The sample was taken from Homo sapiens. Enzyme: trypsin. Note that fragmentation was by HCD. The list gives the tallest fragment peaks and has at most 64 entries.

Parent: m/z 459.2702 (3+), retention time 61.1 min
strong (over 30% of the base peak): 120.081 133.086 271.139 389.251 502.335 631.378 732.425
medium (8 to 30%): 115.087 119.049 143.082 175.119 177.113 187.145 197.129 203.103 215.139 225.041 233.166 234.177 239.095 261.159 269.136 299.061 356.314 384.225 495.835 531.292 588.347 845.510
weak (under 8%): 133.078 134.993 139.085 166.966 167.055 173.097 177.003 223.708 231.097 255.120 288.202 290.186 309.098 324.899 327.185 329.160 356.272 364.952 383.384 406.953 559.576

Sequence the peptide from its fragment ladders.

Neutral mass 1374.789 Da (precursor m/z 459.2702, 3+).

y ions in order from the C-terminus, measured from water plus a proton (19.018):
y1 175.119: +156.101 = R
y2 288.202: +113.083 = L/I
y3 389.251: +101.049 = T
y4 502.335: +113.084 = L/I
y5 631.378: +129.043 = E
y6 732.425: +101.047 = T
y7 845.510: +113.085 = L/I
Interval from the last y ion to the full peptide (MH+): 530.29 = a gap that this step does not resolve

Here is the b series, read from the N-terminus and starting from a proton (1.007):
b2 143.082: +142.075 = tentatively A + A
b3 271.139: +128.057 = Q
b4 384.225: +113.086 = L/I
b5 531.292: +147.067 = F

Reading, N- to C-terminus: [142.075]QLFLTELTLR (unresolved stretches are given as masses). Read L as L or I.

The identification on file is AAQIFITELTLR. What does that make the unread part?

AA weighs 142.074, for the gap of 142.075.
Its calculated mass is 1374.787 Da, and the precursor gives 1374.789.

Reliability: 99%
Peaks accounted for: a2 = 115.087 | imm. F = 120.081 | b2 = 143.082 | y1 = 175.119 | internal IT-CO = 187.145 | internal IT-H2O = 197.129 | internal TE-CO = 203.103 | internal IT = 215.139 | internal TE = 231.097 | internal IF-CO = 233.166 | internal IF = 261.159 | b3 = 271.139 | y2 = 288.202 | b4 = 384.225 | y3 = 389.251 | y4 = 502.335 | b5 = 531.292 | y5 = 631.378 | y6 = 732.425 | y7 = 845.510